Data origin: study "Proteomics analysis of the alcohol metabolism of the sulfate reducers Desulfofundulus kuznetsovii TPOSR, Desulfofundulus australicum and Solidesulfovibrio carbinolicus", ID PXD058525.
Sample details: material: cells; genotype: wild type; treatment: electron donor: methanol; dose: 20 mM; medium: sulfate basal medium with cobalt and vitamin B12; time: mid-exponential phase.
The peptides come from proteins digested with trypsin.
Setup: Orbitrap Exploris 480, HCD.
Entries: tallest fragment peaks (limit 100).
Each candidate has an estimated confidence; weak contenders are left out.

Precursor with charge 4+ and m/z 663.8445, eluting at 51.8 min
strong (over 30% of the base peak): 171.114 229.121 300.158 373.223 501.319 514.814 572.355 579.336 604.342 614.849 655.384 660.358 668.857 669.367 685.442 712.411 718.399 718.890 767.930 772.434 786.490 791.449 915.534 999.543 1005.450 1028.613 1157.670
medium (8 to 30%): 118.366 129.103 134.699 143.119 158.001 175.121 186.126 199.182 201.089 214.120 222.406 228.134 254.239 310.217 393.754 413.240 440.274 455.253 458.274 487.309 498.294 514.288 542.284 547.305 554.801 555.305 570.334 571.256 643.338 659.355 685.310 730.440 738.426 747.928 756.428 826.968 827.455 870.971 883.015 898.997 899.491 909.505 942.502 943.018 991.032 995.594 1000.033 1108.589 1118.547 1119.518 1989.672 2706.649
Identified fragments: 175.121 y1 +R, 487.309 y4 +NVV, 659.355 y6 +GD, 772.434 y7 +L, 909.505 y8 +H, 455.253 y8²⁺, 1108.589 y10 +AQ, 554.801 y10²⁺, 604.342 y11²⁺ +V, 668.857 y12²⁺ +E, 718.399 y13²⁺ +V, 767.930 y14²⁺ +V, 214.120 b2 +NV, 571.256 b5 +NNE, 1005.450 b9, 660.358 y12-NH3²⁺, 186.126 a2, 300.158 EVA internal, 555.305 y10²⁺ iso1
Hits:
1. NVNNEFATDLVVEVAQHLGDNVVR (confidence 90%)
Modifications: none | Calculated mass: 2651.3303 Da | Precursor mass error: +7.0 ppm | Matched intensity: 28% | Bonds covered: 13 of 23 | Neutral mass: 2651.349 Da | Residues whose order the peaks leave open: N1-V2, N3-E5, F6-D9, A15-Q16, G19-D20, N21-V23